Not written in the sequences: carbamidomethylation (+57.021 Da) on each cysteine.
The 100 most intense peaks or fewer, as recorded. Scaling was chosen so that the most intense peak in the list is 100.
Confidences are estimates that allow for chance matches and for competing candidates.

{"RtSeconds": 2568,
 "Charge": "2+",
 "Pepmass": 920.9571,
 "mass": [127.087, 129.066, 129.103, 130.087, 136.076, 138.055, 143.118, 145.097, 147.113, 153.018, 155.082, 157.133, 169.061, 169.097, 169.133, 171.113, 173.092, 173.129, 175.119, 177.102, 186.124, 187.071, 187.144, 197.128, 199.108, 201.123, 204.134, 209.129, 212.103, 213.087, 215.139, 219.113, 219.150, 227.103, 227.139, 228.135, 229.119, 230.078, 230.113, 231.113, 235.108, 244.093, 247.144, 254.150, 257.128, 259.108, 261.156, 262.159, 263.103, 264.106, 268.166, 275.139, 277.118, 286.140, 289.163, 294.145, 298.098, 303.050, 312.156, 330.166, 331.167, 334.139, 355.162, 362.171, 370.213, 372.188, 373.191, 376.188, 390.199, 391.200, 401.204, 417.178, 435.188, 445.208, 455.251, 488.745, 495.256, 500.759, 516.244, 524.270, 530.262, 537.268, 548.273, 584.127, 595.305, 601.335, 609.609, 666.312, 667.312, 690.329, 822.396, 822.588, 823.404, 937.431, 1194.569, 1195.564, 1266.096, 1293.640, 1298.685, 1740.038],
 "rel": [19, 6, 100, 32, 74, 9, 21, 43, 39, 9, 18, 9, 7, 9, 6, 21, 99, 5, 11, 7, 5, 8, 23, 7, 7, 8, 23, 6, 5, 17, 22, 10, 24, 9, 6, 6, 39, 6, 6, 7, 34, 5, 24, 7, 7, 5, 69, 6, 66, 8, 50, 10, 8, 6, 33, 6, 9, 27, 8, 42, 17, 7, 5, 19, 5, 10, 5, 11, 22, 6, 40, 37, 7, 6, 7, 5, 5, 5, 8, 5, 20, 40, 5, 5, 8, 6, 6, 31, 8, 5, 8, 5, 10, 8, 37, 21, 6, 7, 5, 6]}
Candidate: ATIDFVGSIDGVEFEGGK
Chance of being right: 0.99
Not ruled out: none
Modifications: none
Elemental formula: C82H125N19O29
Theoretical neutral mass: 1839.8891 Da
Intensity explained: 51%
Bonds covered: 12 of 17
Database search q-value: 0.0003
Source protein: Trigger factor (tig, A0A191W2Z4)
Residues: 164-181
Protein's organism: Vibrio anguillarum
Observed mass: 1839.900 Da
Order taken from the database: A1-T2, I3-D4, G7-I9, G11-V12
Interpreted peaks: 129.10 (y1-H2O); 130.09 (y1-NH3); 145.10 (a2); 147.11 (y1); 155.08 (b2-H2O); 173.09 (b2); 186.12 (y2-H2O); 204.13 (y2); 244.09 (int(EGG)); 261.16 (y3); 262.16 (y3 iso1); 268.17 (b3-H2O); 286.14 (int(IDG)); 312.16 (int(TID-H2O)); 330.17 (int(TID)); 331.17 (int(TID) iso1); 334.14 (int(FEG)); 362.17 (int(DFV)); 372.19 (y4-H2O); 373.19 (y4-H2O iso1); 376.19 (int(IDF)); 390.20 (y4); 391.20 (int(FVGS)); 401.20 (b4); 530.26 (b5-H2O); 537.27 (y5); 548.27 (b5); 666.31 (y6); 667.31 (y6 iso1); 822.40 (y8); 937.43 (y9); 1194.57 (y12); 1195.56 (y12 iso1); 1293.64 (y13)

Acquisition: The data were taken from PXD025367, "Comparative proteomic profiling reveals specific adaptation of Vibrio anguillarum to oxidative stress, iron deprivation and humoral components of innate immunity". Biological source: Vibrio anguillarum. Cultures in LB with 2% salt (LBs20) at 25°C harvested at several OD600 values or grown in M9va with salmon serum; pellet and secretome separated, bead homogenization, TCA precipitation, trypsin digestion, nanoLC-MS/MS on Ultimate 3000 with Q Exactive. Peptides were generated by digestion with trypsin. MS2 spectra: HCD, acquired on Q Exactive.